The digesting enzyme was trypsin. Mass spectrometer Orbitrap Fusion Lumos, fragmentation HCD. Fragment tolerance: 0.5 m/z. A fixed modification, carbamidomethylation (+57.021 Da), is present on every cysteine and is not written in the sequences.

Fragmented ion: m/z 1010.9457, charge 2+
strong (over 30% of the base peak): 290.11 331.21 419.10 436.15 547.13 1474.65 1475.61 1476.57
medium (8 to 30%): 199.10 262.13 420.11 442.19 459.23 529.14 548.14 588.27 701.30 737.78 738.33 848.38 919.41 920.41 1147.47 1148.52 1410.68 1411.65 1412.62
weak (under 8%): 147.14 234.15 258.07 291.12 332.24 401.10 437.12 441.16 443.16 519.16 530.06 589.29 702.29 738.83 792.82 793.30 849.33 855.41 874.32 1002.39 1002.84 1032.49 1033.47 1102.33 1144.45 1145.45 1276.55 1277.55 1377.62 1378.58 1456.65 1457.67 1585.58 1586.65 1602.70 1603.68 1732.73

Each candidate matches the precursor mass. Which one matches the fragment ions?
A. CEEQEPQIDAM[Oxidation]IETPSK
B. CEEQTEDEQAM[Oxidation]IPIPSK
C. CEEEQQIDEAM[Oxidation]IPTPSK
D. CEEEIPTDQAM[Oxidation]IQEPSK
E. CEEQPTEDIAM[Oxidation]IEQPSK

E.

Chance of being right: 99%
Peak assignments:
1474.65: y13
1475.61: y13 isotope
290.11: b2
419.10: b3
547.13: b4
331.21: y3
919.41: y8
1147.47: y10
588.27: y5
548.14: b4 isotope
262.13: a2
529.14: b4-H2O
848.38: y7
920.41: y8 isotope
701.30: y6
459.23: y4
1148.52: y10 isotope
737.78: y13++
420.11: b3 isotope
442.19: y4-NH3
1032.49: y9
1276.55: y11
1377.62: y12
1457.67: y13-NH3
1456.65: y13-H2O
519.16: a4
589.29: y5 isotope
1378.58: y12 isotope
849.33: y7 isotope
1033.47: y9 isotope
1277.55: y11 isotope
1603.68: y14 isotope
441.16: y4-H2O
702.29: y6 isotope
147.14: y1
1602.70: y14
1102.33: b9
401.10: b3-H2O
792.82: y14-H2O++
874.32: b7
234.15: y2